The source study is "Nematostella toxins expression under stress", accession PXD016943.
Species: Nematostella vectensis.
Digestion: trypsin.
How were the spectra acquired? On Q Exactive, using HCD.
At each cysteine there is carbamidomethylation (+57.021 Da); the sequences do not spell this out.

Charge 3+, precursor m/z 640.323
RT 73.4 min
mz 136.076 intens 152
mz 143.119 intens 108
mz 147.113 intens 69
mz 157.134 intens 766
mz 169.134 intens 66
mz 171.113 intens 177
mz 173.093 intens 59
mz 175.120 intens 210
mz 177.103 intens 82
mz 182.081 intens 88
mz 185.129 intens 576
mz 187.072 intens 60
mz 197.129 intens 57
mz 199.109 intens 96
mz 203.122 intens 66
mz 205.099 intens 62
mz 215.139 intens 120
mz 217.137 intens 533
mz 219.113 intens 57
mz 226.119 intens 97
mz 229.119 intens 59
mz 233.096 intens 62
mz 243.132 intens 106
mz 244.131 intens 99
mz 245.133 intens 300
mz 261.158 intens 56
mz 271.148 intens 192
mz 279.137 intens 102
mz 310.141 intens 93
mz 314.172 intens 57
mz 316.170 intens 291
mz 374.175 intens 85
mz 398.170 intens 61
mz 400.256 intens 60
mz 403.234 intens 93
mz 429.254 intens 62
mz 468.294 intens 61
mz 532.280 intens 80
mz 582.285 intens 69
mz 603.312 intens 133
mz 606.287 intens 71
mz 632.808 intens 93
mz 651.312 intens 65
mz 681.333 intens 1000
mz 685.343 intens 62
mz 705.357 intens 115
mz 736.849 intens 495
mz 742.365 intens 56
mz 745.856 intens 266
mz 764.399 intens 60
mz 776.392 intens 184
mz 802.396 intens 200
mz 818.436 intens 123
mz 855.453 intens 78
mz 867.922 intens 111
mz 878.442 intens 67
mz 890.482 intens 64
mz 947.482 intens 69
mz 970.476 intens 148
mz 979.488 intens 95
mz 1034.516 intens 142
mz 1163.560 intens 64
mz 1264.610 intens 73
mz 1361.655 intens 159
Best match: ALMIEPTESESKAELDR
Match confidence: firm
Modifications: none | Molecular formula: C80H135N21O31S | Share of listed intensity explained: 68% | Termini: one end was not made by the enzyme
Identified fragments: a2 at 157.134, int PT-CO at 171.113, y1 at 175.120, b2 at 185.129, int PT at 199.109, int LM-CO at 217.137, int LD at 229.119, int LM at 245.133, int AEL at 314.172, b3 at 316.170, int MIE at 374.175, y3 at 403.234, b4 at 429.254, y4 at 532.280, y10++ at 582.285, y5 at 603.312, y11++ at 632.808, y12++ at 681.333, b13-H2O++ at 685.343, y13-H2O++ at 736.849, y13++ at 745.856, y14++ at 802.396, y7 at 818.436, y15++ at 867.922, y8 at 947.482, y9 at 1034.516, y10 at 1163.560, y11 at 1264.610, y12 at 1361.655